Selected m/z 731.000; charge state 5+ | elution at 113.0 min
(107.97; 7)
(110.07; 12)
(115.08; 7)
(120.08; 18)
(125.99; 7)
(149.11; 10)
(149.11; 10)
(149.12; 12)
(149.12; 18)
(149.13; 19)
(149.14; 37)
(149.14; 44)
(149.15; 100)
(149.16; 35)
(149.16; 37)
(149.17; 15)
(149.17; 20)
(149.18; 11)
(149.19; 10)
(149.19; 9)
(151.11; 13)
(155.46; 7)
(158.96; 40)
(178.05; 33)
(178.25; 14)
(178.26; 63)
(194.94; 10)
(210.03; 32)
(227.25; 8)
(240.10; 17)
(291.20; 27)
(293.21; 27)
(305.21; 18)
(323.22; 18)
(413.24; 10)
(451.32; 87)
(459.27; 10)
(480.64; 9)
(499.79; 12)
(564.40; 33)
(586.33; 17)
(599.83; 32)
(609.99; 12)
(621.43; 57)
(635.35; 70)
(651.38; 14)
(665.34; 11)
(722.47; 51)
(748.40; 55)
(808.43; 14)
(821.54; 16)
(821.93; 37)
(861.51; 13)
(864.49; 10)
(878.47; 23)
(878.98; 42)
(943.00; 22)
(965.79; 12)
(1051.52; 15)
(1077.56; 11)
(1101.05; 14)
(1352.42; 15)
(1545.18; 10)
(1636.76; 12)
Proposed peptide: (+304.21)-QFAPIHAEAPEFIEM(+15.99)SVEQEILVTGIK(+304.21)
Confidence in the match: almost certain
Chemical formula: C154[13C]14H266N34[15N]4O49S; Monoisotopic mass: 3649.9563 Da; From protein: ATP synthase F(1) complex catalytic subunit beta, mitochondrial (Atp5f1b, P56480); Neutral mass: 3649.964 Da
Explained peaks:
(107.97; 7) <unassigned>
(110.07; 12) <H immonium>
(115.08; 7) <unassigned>
(120.08; 18) <F immonium>
(125.99; 7) <unassigned>
(149.11; 10) <unassigned>
(149.11; 10) <unassigned>
(149.12; 12) <unassigned>
(149.12; 18) <unassigned>
(149.13; 19) <unassigned>
(149.14; 37) <unassigned>
(149.14; 44) <unassigned>
(149.15; 100) <unassigned>
(149.16; 35) <unassigned>
(149.16; 37) <unassigned>
(149.17; 15) <unassigned>
(149.17; 20) <unassigned>
(149.18; 11) <unassigned>
(149.19; 10) <unassigned>
(149.19; 9) <unassigned>
(151.11; 13) <unassigned>
(155.46; 7) <unassigned>
(158.96; 40) <unassigned>
(178.05; 33) <unassigned>
(178.25; 14) <unassigned>
(178.26; 63) <unassigned>
(194.94; 10) <unassigned>
(210.03; 32) <unassigned>
(227.25; 8) <unassigned>
(240.10; 17) <unassigned>
(291.20; 27) <unassigned>
(293.21; 27) <unassigned>
(305.21; 18) <cleaved tag>
(323.22; 18) <unassigned>
(413.24; 10) <unassigned>
(451.32; 87) <y(1)>
(459.27; 10) <unassigned>
(480.64; 9) <unassigned>
(499.79; 12) <b(6)(2+)>
(564.40; 33) <y(2)>
(586.33; 17) <unassigned>
(599.83; 32) <b(8)(2+)>
(609.99; 12) <unassigned>
(621.43; 57) <y(3)>
(635.35; 70) <b(9)(2+)>
(651.38; 14) <b(3)>
(665.34; 11) <unassigned>
(722.47; 51) <y(4)>
(748.40; 55) <b(11)(2+)>
(808.43; 14) <unassigned>
(821.54; 16) <y(5)>
(821.93; 37) <b(12)(2+)>
(861.51; 13) <b(5)>
(864.49; 10) <unassigned>
(878.47; 23) <b(13)(2+)>
(878.98; 42) <b(13)(2+)+i>
(943.00; 22) <b(14)(2+)>
(965.79; 12) <unassigned>
(1051.52; 15) <b(16)-17(2+)>
(1077.56; 11) <unassigned>
(1101.05; 14) <b(17)-17(2+)>
(1352.42; 15) <unassigned>
(1545.18; 10) <unassigned>
(1636.76; 12) <unassigned>

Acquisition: organism=Mus musculus. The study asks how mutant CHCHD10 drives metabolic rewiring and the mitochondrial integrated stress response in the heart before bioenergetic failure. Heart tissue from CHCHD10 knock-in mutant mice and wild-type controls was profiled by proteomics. Proteins were subjected to digestion with trypsin. Which instrument and fragmentation? Orbitrap Fusion Lumos and HCD.